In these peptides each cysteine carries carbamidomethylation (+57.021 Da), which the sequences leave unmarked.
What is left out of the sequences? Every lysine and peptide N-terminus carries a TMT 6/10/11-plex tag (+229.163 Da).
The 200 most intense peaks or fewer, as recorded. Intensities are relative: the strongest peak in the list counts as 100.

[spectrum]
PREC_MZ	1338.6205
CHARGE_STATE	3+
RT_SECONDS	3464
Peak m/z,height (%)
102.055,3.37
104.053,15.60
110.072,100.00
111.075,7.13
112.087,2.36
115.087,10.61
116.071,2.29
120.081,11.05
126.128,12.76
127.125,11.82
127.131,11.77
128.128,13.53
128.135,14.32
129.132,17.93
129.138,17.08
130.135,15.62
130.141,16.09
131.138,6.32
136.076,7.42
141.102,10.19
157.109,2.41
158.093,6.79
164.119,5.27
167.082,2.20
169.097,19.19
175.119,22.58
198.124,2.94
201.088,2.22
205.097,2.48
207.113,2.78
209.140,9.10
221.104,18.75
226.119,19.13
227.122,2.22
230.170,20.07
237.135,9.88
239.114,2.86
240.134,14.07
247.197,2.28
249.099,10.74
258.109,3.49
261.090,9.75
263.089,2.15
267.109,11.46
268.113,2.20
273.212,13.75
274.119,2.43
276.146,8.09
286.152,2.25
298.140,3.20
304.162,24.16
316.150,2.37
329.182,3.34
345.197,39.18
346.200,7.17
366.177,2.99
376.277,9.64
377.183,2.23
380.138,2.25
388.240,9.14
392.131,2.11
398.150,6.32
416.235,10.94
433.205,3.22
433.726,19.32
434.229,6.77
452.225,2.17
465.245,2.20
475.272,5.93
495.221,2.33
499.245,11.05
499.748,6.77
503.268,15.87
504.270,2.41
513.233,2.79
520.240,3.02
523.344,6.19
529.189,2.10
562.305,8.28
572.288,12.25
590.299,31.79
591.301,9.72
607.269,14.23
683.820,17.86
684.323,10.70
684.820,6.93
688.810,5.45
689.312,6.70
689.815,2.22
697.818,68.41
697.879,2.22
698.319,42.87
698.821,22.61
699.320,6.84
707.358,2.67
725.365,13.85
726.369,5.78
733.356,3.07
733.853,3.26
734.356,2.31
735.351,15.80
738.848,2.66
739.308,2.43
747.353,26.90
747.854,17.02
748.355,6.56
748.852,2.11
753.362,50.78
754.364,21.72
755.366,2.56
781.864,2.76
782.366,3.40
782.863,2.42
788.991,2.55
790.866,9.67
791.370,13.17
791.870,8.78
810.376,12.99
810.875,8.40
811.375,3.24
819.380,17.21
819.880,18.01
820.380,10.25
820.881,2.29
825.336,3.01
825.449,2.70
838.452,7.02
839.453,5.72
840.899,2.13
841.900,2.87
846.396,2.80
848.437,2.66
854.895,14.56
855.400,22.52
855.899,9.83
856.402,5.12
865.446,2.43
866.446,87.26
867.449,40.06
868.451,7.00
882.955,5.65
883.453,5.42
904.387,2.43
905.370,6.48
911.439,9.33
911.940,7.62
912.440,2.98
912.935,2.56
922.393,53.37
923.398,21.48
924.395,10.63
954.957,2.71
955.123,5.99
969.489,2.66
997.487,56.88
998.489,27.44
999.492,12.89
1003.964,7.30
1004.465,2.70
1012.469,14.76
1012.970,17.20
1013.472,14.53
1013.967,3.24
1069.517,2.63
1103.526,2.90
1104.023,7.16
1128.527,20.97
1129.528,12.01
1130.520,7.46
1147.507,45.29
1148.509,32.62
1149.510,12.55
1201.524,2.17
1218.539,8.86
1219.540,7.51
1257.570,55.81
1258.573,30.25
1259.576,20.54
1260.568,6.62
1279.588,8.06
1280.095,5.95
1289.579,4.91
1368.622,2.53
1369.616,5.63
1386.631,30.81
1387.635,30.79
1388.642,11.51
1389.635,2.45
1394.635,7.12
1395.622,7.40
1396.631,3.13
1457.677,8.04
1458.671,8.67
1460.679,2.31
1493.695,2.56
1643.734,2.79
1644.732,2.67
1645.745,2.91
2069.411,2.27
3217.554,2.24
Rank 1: DASSYLMMEHVSGALSDLSFGEAPAAPQPSMSSEER
Conf.: near certain
PTMs: only the fixed ones; Explained intensity: 88%; Bond coverage: 30 of 35; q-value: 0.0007; Protein match: Glycogenin-1 (Gyg1, Q9R062); Measured neutral mass: 4012.840 Da; Order not shown by the fragments: L18-F20, G21-E22, P27-Q28, S30-M31
Explained peaks:
175.12,y1
304.16,y2
433.21,y3
520.24,y4
607.27,y5
825.34,y7
922.39,y8
1147.51,y10
1218.54,y11
1289.58,y12
1386.63,y13
1457.68,y14
1643.73,y16
345.20,b1
416.24,b2
503.27,b3
590.30,b4
753.36,b5
866.45,b6
997.49,b7
1128.53,b8
1257.57,b9
1394.64,b10
697.82,b10++
1493.70,b11
747.35,b11++
790.87,b12++
819.38,b13++
854.90,b14++
911.44,b15++
954.96,b16++
1012.47,b17++
157.11,y1-H2O
158.09,y1-NH3
286.15,y2-H2O
904.39,y8-H2O
905.37,y8-NH3
1201.52,y11-NH3
1368.62,y13-H2O
1369.62,y13-NH3
572.29,b4-H2O
735.35,b5-H2O
848.44,b6-H2O
688.81,b10-H2O++
781.86,b12-H2O++
810.38,b13-H2O++
1103.53,b19-H2O++
388.24,a2
475.27,a3
562.31,a4
725.37,a5
838.45,a6
969.49,a7
141.10,internal-AP-CO
169.10,internal-AP
198.12,internal-PQ-CO
201.09,internal-EA
205.10,internal-FG
209.14,internal-HV-CO
226.12,internal-PQ
237.14,internal-HV
239.11,internal-EH-CO
240.13,internal-APA
249.10,internal-EH-H2O
258.11,internal-GEA
261.09,internal-ME
263.09,internal-MM
267.11,internal-EH
298.14,internal-EAP
316.15,internal-LSD
329.18,internal-SGAL
366.18,internal-EHV
380.14,internal-MEH-H2O
392.13,internal-MME
398.15,internal-MEH
465.25,internal-PAAPQ
529.19,internal-MMEH
102.06,imm. E
104.05,imm. M
110.07,imm. H
112.09,imm. R-NH3
120.08,imm. F
136.08,imm. Y
230.17,intact tag
126.13,tag reporter
127.13,tag reporter
127.13,tag reporter
128.13,tag reporter
128.14,tag reporter
129.13,tag reporter
129.14,tag reporter
130.14,tag reporter
130.14,tag reporter
131.14,tag reporter
111.08,imm. H M+1
227.12,internal-PQ M+1
268.11,internal-EH M+1
346.20,b1 M+1
504.27,b3 M+1
591.30,b4 M+1
689.31,b10-H2O++ M+1
689.82,b10-H2O++ M+2
698.32,b10++ M+1
698.82,b10++ M+2
699.32,b10++ M+3
726.37,a5 M+1
747.85,b11++ M+1
748.36,b11++ M+2
748.85,b11++ M+3
754.36,b5 M+1
755.37,b5 M+2
782.37,b12-H2O++ M+1
782.86,b12-H2O++ M+2
791.37,b12++ M+1
791.87,b12++ M+2
810.88,b13-H2O++ M+1
811.38,b13-H2O++ M+2
819.88,b13++ M+1
820.38,b13++ M+2
820.88,b13++ M+3
839.45,a6 M+1
855.40,b14++ M+1
855.90,b14++ M+2
856.40,b14++ M+3
867.45,b6 M+1
868.45,b6 M+2
911.94,b15++ M+1
912.44,b15++ M+2
912.94,b15++ M+3
923.40,y8 M+1
924.40,y8 M+2
998.49,b7 M+1
999.49,b7 M+2
1012.97,b17++ M+1
1013.47,b17++ M+2
1013.97,b17++ M+3
1104.02,b19-H2O++ M+1
1129.53,b8 M+1
1148.51,y10 M+1
1149.51,y10 M+2
1219.54,y11 M+1
1258.57,b9 M+1
1259.58,b9 M+2
1260.57,b9 M+3
1387.64,y13 M+1
1388.64,y13 M+2
1389.64,y13 M+3
1458.67,y14 M+1
1644.73,y16 M+1
1645.75,y16 M+2

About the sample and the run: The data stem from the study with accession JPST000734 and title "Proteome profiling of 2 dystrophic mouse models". The material is from Mus musculus. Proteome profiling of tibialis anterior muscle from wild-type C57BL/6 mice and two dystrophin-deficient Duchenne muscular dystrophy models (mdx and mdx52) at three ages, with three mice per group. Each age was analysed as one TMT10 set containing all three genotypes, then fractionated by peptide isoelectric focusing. Experimental condition: strain: C57BL/6 background; material: tibialis anterior muscle; health: mixed: healthy and Duchenne muscular dystrophy models; multiplexed genotypes: wild type, mdx, mdx52 (3 mice each); fraction: IEF fraction 17. Cleavage enzyme: trypsin. The instrument was Q Exactive, and the fragmentation method was HCD.